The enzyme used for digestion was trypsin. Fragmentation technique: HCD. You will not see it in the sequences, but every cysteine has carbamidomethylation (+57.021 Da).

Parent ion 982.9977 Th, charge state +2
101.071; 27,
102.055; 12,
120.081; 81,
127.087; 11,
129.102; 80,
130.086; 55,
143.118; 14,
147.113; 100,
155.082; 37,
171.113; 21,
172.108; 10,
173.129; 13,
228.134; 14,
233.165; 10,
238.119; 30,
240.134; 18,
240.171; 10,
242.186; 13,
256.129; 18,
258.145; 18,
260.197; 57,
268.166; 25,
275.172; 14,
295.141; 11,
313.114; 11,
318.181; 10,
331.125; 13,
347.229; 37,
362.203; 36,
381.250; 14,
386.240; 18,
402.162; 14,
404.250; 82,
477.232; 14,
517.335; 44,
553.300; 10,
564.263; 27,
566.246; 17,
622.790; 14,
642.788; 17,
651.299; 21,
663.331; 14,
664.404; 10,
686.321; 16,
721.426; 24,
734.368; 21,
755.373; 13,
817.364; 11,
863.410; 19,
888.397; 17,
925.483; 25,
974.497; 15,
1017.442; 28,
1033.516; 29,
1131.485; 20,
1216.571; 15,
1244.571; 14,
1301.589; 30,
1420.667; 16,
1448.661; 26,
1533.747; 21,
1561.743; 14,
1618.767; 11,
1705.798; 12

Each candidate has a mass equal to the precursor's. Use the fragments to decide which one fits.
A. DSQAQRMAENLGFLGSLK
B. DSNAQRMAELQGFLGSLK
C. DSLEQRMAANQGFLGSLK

The answer is A.

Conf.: 0.99
Peak identities: y1+ = 147.11 | y2+ = 260.20 | y3+ = 347.23 | y4+ = 404.25 | y5+ = 517.34 | y6+ = 664.40 | y7+ = 721.43 | y17++ = 925.48 | b3+ = 331.13 | b4+ = 402.16 | b6+ = 686.32 | b7+ = 817.36 | b8+ = 888.40 | b9+ = 1017.44 | b10+ = 1131.49 | b10++ = 566.25 | b11+ = 1244.57 | b11++ = 622.79 | b12+ = 1301.59 | b12++ = 651.30 | b13+ = 1448.66 | b14+ = 1561.74 | b15+ = 1618.77 | b16+ = 1705.80 | y1-H2O+ = 129.10 | y1-NH3+ = 130.09 | y2-H2O+ = 242.19 | y4-H2O+ = 386.24 | b3-H2O+ = 313.11 | b12-NH3++ = 642.79 | a11+ = 1216.57 | a13+ = 1420.67 | a14+ = 1533.75 | internal LG-CO = 143.12 | internal LG = 171.11 | internal NL = 228.13 | internal LGS-H2O = 240.13 | internal LGS = 258.15 | internal LGF = 318.18 | imm Q = 101.07 | imm E = 102.06 | imm F = 120.08